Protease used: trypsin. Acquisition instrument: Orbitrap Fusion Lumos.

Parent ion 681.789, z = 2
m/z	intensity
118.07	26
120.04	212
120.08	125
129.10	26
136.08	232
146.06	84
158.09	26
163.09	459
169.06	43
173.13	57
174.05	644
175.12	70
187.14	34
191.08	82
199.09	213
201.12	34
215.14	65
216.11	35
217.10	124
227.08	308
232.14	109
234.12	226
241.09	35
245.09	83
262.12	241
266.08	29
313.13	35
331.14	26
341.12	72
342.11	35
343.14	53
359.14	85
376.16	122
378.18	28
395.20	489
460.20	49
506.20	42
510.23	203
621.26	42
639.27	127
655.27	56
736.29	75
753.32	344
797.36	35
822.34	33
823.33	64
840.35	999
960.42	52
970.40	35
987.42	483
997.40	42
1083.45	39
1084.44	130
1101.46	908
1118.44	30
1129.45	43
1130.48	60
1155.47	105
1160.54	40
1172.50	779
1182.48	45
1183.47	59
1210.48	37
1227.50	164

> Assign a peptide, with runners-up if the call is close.
W[+3.9949]ANFSNEDYGR
P(correct): 0.90

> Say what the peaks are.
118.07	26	?
120.04	212	?
120.08	125	imm F
129.10	26	?
136.08	232	imm Y
146.06	84	?
158.09	26	y1-NH3
163.09	459	a1
169.06	43	?
173.13	57	?
174.05	644	?
175.12	70	y1
187.14	34	?
191.08	82	?
199.09	213	?
201.12	34	?
215.14	65	?
216.11	35	?
217.10	124	?
227.08	308	?
232.14	109	y2
234.12	226	a2
241.09	35	?
245.09	83	?
262.12	241	b2
266.08	29	?
313.13	35	?
331.14	26	?
341.12	72	?
342.11	35	?
343.14	53	?
359.14	85	b3-NH3
376.16	122	b3
378.18	28	y3-NH3
395.20	489	y3
460.20	49	?
506.20	42	b4-NH3
510.23	203	y4
621.26	42	y5-H2O
639.27	127	y5
655.27	56	?
736.29	75	y6-NH3
753.32	344	y6
797.36	35	?
822.34	33	y7-H2O
823.33	64	y7-NH3
840.35	999	y7
960.42	52	?
970.40	35	?
987.42	483	y8
997.40	42	?
1083.45	39	y9-H2O
1084.44	130	y9-NH3
1101.46	908	y9
1118.44	30	?
1129.45	43	?
1130.48	60	?
1155.47	105	y10-NH3
1160.54	40	?
1172.50	779	y10
1182.48	45	?
1183.47	59	?
1210.48	37	?
1227.50	164	?

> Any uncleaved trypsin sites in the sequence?
None were missed.